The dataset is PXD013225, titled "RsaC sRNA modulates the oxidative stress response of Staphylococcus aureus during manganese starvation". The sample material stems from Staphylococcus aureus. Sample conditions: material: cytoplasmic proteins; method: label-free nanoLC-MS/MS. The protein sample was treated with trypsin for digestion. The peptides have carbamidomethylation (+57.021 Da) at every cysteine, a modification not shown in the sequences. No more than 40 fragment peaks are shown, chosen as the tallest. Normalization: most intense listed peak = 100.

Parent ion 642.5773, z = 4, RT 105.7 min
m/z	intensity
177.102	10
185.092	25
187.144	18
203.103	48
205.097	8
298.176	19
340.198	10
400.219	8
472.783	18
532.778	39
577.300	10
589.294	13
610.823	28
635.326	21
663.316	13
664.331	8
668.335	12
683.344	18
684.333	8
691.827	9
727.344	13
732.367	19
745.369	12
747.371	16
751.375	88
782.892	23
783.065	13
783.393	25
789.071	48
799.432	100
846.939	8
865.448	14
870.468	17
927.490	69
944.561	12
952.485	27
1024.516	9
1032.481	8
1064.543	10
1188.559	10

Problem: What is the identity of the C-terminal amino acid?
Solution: R, arginine.

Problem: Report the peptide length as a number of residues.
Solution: 26 residues.

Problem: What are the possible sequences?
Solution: TTIGFGSPNKAGTN(deam)GVHGAPLGEVER
Match probability: 98%

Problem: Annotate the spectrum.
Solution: 177.102 -> GF-CO internal; 185.092 -> b_2-H2O; 203.103 -> b_2; 205.097 -> GF internal; 298.176 -> b_3-H2O; 340.198 -> PNK internal; 400.219 -> y_7 2+; 532.778 -> y_10 2+; 577.300 -> b_6; 589.294 -> y_5; 610.823 -> y_12 2+; 635.326 -> y_19 3+; 664.331 -> b_7; 668.335 -> y_13 2+; 683.344 -> y_21 3+; 732.367 -> y_22 3+; 747.371 -> y_15 2+; 751.375 -> y_23 3+; 782.892 -> y_16 2+; 783.393 -> y_16 2+ M+1; 789.071 -> y_24 3+; 799.432 -> y_7; 846.939 -> y_17 2+; 870.468 -> y_8; 927.490 -> y_9; 952.485 -> y_19 2+; 1024.516 -> y_21 2+; 1064.543 -> y_10

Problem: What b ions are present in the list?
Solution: b2, b6 and b7.

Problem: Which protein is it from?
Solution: Transketolase (tkt, P66962), residues 245 to 270.

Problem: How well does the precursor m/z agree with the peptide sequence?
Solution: The calculated value is m/z 642.5767, and the resulting error is +1.0 ppm.

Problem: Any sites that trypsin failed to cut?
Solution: 1, located after K10.